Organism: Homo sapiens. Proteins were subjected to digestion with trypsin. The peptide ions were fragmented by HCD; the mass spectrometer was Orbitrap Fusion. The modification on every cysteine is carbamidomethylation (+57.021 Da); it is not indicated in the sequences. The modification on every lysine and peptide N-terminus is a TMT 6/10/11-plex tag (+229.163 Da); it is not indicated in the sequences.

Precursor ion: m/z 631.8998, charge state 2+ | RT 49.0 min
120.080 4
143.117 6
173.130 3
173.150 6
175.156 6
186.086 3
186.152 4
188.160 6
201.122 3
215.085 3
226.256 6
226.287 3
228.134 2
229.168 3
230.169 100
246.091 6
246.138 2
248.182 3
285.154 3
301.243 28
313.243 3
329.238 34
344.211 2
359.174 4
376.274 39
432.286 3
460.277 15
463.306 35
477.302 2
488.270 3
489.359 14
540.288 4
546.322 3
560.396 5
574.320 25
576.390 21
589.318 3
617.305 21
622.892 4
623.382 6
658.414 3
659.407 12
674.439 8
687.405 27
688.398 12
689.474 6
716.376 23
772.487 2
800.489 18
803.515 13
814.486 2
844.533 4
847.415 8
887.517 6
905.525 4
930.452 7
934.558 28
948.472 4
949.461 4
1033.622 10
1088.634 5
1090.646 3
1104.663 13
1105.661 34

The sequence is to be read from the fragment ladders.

Precursor record: m/z 631.8998 | charge 2+ | neutral mass 1261.785 Da.

y ions in order from the C-terminus, measured from water plus a proton (19.018):
y1 376.274: +357.256 = K(+229.16)
y2 463.306: +87.032 = S
y3 576.390: +113.084 = L/I
y4 689.474: +113.084 = L/I
y5 803.515: +114.041 = N
y6 934.558: +131.043 = M
Last y ion to whole peptide (MH+): 328.23 = V with the terminal +229.16

From a start of one proton (1.007), the b ions read from the N-terminal end:
b1 329.238: +328.231 = V with the terminal +229.16
b2 460.277: +131.039 = M
b3 574.320: +114.043 = N
b4 687.405: +113.085 = L/I
b5 800.489: +113.084 = L/I
b6 887.517: +87.028 = S
Subtract the last b ion from the whole peptide (MH+, less water): 357.26 = K(+229.16)

Match = VMNLISK, mass (calc.) = 1261.783 Da. Caveat: nothing in these steps tells L from I.

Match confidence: high
Identified fragments:
cleaved tag 230.169
y1 376.274
y2 463.306
b1 329.238
y6 934.558
a1 301.243
b4 687.405
b3 574.320
y3 576.390
b5 800.489
b2 460.277
y5 803.515
a4 659.407
precursor-NH3++ 623.382
b6 887.517
y4 689.474
int(MN) 246.091
int(MNL) 359.174
precursor-H2O++ 622.892
a3 546.322
a2 432.286
int(IS) 201.122
int(NL) 228.134
a5 772.487